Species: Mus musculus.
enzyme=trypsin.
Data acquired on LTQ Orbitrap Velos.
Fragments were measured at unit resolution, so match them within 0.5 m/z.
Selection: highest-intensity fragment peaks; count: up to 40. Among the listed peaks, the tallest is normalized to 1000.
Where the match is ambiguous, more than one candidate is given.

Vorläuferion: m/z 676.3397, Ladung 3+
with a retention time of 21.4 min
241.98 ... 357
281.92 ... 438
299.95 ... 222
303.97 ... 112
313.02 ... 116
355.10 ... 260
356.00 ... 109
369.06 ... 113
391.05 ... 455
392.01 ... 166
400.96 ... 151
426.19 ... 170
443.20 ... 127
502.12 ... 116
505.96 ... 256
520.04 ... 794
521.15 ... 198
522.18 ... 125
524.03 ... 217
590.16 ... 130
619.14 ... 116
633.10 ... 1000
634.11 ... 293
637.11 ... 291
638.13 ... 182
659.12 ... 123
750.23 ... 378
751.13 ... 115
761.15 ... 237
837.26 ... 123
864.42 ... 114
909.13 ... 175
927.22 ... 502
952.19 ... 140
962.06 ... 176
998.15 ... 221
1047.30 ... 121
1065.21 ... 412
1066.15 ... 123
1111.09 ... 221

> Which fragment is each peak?
- y2 +ER, 303.97
- y3 +S, 391.05
- y4 +E, 520.04
- y5 +I, 633.10
- y6 +K, 761.15
- y15++, 864.42
- b3 +SPD, 299.95
- b5 +SH, 524.03
- b6 +L, 637.11
- b7 +L, 750.23
- b8 +S, 837.26
- b10 +LD, 1065.21
- b17++, 927.22
- b3-H2O, 281.92
- b4-H2O, 369.06
- b5-H2O, 505.96
- b6-H2O, 619.14
- b10-H2O, 1047.30
- y4-H2O or y13+++, 502.12
- y3 13C, 392.01
- y4 13C, 521.15
- y5 13C, 634.11
- b7 13C, 751.13
- b10 13C, 1066.15

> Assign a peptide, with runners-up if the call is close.
SPDSHLLSLDSNKIESER
Estimated confidence: 0.99

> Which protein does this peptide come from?
Interphotoreceptor matrix proteoglycan 1 (Impg1, Q8R1W8), residues 320 to 337.

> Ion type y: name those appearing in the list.
y2, y3, y4, y5, y6 and y15.